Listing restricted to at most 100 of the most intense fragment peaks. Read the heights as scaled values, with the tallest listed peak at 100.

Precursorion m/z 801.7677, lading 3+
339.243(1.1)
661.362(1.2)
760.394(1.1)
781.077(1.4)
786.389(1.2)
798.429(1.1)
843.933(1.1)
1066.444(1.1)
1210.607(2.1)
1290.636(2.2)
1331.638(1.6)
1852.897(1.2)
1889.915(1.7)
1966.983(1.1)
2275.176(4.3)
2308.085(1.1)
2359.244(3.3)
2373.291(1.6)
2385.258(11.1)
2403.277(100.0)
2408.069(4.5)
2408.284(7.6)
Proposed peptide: KPLVIIAEDVDGEALSTLVLNR with a potassium ion in place of a proton (+37.956 Da); the site is not settled 30%; another sequence or form 70%
Identified fragments:
339.243	b3
1210.607	y11
1852.897	y17
2275.176	y21
2403.277	parent

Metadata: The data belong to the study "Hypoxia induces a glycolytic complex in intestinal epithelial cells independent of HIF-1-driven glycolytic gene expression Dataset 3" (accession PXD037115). The sample is from Homo sapiens. Protease used: trypsin. Spectra were acquired on Q Exactive. The software merged each recognised isotope cluster into one peak at charge 1.